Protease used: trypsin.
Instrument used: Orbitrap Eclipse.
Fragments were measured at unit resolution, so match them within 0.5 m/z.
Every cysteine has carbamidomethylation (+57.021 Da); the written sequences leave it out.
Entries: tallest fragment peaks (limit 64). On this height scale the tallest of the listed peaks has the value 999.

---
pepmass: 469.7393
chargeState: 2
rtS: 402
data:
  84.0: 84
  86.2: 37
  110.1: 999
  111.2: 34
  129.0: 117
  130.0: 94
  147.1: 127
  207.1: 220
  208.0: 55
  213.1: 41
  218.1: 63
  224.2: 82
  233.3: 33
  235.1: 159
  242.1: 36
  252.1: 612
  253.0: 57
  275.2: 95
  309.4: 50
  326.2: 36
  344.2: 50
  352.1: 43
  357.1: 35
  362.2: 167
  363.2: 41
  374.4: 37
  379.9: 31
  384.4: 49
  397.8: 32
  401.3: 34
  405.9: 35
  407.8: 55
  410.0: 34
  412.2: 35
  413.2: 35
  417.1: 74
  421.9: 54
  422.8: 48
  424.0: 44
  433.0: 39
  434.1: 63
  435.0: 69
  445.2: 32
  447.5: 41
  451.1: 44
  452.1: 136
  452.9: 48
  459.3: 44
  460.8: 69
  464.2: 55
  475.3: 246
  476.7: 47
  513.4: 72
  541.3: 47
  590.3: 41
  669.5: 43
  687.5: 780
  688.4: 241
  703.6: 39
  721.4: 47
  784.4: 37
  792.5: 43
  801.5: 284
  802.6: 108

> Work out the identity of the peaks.
y1 +K 147.1, y3 +GA 275.2, y4 +S 362.2, y5 +L 475.3, y6 +D 590.3, y7 +P 687.5, y8 +N 801.5, b2 +HN 252.1, b4 +PD 464.2, b7 +LSG 721.4, b8 +A 792.5, y1-H2O 129.0, y8-NH3 784.4, b2-NH3 235.1, a2 224.2, immonium L/I 86.2, y4 isotope 363.2, y7 isotope 688.4, y8 isotope 802.6

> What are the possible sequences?
HNPDLSGAK
Confidence in the match: 99%

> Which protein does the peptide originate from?
Eukaryotic initiation factor-2 beta, putative (TGME49_235540, A0A125YH36), residues 89 to 97.

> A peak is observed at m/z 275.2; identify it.
m/z: 275.2 | Ion: y3 | Description: the last 3 residues (GAK), charge 1+